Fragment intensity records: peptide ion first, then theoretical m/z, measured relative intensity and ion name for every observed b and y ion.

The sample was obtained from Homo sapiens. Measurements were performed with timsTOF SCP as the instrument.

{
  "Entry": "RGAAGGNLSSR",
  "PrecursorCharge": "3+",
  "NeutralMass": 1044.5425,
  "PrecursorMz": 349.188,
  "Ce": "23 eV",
  "masses": [345.680,349.183,413.226,416.717,445.228,470.247],
  "heights": [932,576,102,732,312,1000],
  "ann": ["y7++","y3","b5","y9++","y10++","b6"]
}

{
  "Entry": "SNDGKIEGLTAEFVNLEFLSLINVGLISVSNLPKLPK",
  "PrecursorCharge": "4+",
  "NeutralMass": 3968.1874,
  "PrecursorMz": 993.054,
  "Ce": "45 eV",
  "masses": [244.166,357.250,374.131,502.226,508.256,543.775,582.397,598.374,608.296,615.310,681.830,683.427,695.481,731.365,744.352,788.386,789.983,801.374,809.524,844.928,846.525,896.556,903.067,909.449,914.458,946.583,982.984,995.625,1003.125,1015.505,1039.526,1076.659,1082.657,1086.543,1141.180,1195.741,1196.126,1197.722,1215.585,1308.825,1362.654,1365.846,1377.812,1461.722],
  "heights": [441,174,305,407,623,453,466,313,805,852,1000,466,242,720,305,288,771,449,212,780,360,284,458,470,76,297,229,136,301,343,517,335,428,237,403,322,318,301,153,208,347,148,390,55],
  "ann": ["y2","y3","b4","b5","b10++","b11++","y5","y11++","b12++","b6","b13++","y13++","y6","b14++","b7","b15++","y15++","b8","y7","b16++","y16++","y8","y17++","b17++","b9","y18++","b18++","y9","y19++","b10","b19++","y20++","y10","b11","y21++","y11","b22++","y22++","b12","y12","b13","y13","y25++","b14"]
}

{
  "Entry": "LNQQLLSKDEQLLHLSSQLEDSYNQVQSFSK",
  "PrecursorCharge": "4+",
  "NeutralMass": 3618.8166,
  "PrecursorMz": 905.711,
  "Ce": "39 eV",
  "masses": [234.145,348.190,356.193,381.213,468.245,469.241,484.251,550.772,585.312,594.288,596.304,597.336,651.802,695.372,716.323,772.865,823.431,887.497,937.474,974.529,1040.573,1095.100,1100.537,1159.621,1217.135,1342.182,1431.639],
  "heights": [892,1000,223,306,726,490,694,803,656,669,828,586,701,726,694,707,796,624,248,796,465,134,624,318,669,127,414],
  "ann": ["y2","y6++","b3","y3","y4","y8++","b4","y9++","b10++","y10++","y5","b5","y11++","y6","y12++","y13++","y7","b15++","y8","b17++","b9","b19++","y9","b20++","b21++","b23++","y12"]
}

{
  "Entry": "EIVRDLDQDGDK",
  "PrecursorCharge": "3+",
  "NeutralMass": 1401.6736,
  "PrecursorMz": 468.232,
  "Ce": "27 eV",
  "masses": [262.140,319.161,434.188,531.247,562.247,580.781,613.330,637.323,677.274,841.441,1061.486,1160.554],
  "heights": [132,447,572,1000,610,843,314,705,736,541,258,57],
  "ann": ["y2","y3","y4","y9++","y5","y10++","b5","y11++","y6","b7","y9","y10"]
}

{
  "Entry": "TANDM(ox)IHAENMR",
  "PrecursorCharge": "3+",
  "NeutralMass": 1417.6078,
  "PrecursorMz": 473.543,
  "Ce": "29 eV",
  "masses": [379.174,400.174,420.202,435.716,500.214,509.234,549.245,620.282,623.769,659.287,757.341,870.425],
  "heights": [567,482,410,419,302,248,320,1000,387,527,374,423],
  "ann": ["y6++","b7++","y3","y7++","b9++","y8++","y4","y5","y10++","y11++","y6","y7"]
}

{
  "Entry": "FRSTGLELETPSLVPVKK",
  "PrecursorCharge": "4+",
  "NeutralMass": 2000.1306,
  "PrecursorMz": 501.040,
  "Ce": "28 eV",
  "masses": [138.108,275.208,304.177,374.276,385.760,391.209,434.287,471.329,484.811,492.257,517.269,549.278,549.332,567.793,570.397,605.874,616.320,662.362,670.395,683.481,770.513,791.405,867.566,904.489,968.614,1033.531,1097.656,1134.579],
  "heights": [38,388,418,536,51,279,570,1000,494,527,367,607,738,574,329,405,101,591,443,414,772,907,354,321,350,287,190,283],
  "ann": ["y2++","y2","b2","y3","y7++","b3","y8++","y4","y9++","b4","b9++","b5","y10++","b10++","y5","y11++","b11++","b6","y12++","y6","y7","b7","y8","b8","y9","b9","y10","b10"]
}

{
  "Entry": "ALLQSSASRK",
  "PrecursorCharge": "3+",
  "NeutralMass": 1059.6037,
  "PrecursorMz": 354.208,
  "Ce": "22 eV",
  "masses": [274.661,318.177,382.206,390.246,438.749,461.283,495.291,548.315,635.347,763.406],
  "heights": [1000,609,656,651,635,469,651,557,917,557],
  "ann": ["y5++","y6++","y7++","y3","y8++","y4","y9++","y5","y6","y7"]
}

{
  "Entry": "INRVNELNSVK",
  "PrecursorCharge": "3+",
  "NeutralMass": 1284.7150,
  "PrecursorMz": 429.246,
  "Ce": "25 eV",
  "masses": [246.181,447.256,529.801,560.340,586.823,726.389,803.426,902.494],
  "heights": [700,564,1000,657,714,379,421,850],
  "ann": ["y2","y4","y9++","y5","y10++","b6","y7","y8"]
}

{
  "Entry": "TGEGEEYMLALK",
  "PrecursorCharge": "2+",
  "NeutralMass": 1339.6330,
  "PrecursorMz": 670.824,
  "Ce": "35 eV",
  "masses": [288.119,331.234,345.140,444.318,575.359,603.226,738.422,766.289,867.464,897.329,996.507,1010.414,1053.529,1081.451,1182.571,1239.593],
  "heights": [661,1000,905,780,375,428,750,428,720,357,345,292,518,232,208,149],
  "ann": ["b3","y3","b4","y4","y5","b6","y6","b7","y7","b8","y8","b9","y9","b10","y10","y11"]
}

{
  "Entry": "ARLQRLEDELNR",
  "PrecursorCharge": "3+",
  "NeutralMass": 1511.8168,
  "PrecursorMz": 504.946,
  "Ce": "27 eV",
  "masses": [289.162,531.289,643.347,646.315,669.860,775.358],
  "heights": [956,615,934,1000,857,681],
  "ann": ["y2","y4","y10++","y5","b11++","y6"]
}

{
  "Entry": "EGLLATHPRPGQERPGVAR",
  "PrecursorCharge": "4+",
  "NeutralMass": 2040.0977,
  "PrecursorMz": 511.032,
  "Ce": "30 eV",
  "masses": [300.155,328.204,392.725,402.246,484.277,485.265,499.299,533.791,565.309,655.400,660.368,771.910,814.940],
  "heights": [1000,585,538,521,953,544,819,737,462,263,211,438,503],
  "ann": ["b3","y6++","y7++","y4","b5","y9++","y5","y10++","b11++","y6","y12++","b14++","y15++"]
}

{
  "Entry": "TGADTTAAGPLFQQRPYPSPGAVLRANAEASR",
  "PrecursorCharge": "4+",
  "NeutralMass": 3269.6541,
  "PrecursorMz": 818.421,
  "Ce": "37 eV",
  "masses": [446.188,462.231,547.236,618.273,689.310],
  "heights": [848,1000,500,372,646],
  "ann": ["b5","y4","b6","b7","b8"]
}

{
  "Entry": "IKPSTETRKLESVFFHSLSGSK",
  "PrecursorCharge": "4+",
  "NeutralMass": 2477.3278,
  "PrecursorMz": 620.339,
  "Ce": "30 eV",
  "masses": [242.186,358.190,378.198,554.793,578.314,715.373,862.442,1009.510,1070.555],
  "heights": [516,706,340,1000,417,428,247,129,706],
  "ann": ["b2","y7++","y4","y10++","y6","y7","y8","y9","y19++"]
}

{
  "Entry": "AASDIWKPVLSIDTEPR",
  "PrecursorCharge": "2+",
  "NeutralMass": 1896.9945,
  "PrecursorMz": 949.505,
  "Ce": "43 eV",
  "masses": [272.172,502.262,617.289,644.304,772.399,1126.610],
  "heights": [461,438,453,1000,539,398],
  "ann": ["y2","y4","y5","b6","b7","y10"]
}